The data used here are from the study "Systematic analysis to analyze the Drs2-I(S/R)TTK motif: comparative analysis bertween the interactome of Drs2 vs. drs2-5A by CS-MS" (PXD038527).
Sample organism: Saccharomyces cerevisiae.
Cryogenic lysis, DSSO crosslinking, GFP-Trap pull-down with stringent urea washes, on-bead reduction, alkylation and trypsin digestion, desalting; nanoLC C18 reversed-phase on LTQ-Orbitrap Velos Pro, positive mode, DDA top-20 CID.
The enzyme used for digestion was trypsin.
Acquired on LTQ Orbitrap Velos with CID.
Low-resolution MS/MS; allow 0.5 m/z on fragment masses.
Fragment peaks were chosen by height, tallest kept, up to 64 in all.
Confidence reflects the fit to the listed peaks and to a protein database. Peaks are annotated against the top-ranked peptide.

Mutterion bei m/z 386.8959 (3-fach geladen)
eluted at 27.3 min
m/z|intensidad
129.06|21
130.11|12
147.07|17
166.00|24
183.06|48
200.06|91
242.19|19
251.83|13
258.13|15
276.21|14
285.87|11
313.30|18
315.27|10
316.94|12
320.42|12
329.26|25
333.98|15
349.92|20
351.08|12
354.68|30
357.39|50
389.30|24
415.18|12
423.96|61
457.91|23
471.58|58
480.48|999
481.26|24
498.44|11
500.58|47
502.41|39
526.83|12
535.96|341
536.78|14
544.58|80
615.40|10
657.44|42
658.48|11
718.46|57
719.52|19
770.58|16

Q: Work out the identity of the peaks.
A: 389.30 (y3 +IEK), 502.41 (y4 +I), 718.46 (y6 +SE), 423.96 (y7(2+) +K), 480.48 (y8(2+) +L), 544.58 (y9(2+) +Q), 200.06 (b2 +AQ), 657.44 (b6), 329.26 (b6(2+)), 183.06 (b2-NH3), 658.48 (b6+i), 719.52 (y6+i)

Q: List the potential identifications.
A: AQLKSEIIEK
Chance of being right: 99%

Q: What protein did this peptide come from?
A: S-adenosylmethionine synthase 1 (SAM1, P10659), residues 207 to 216.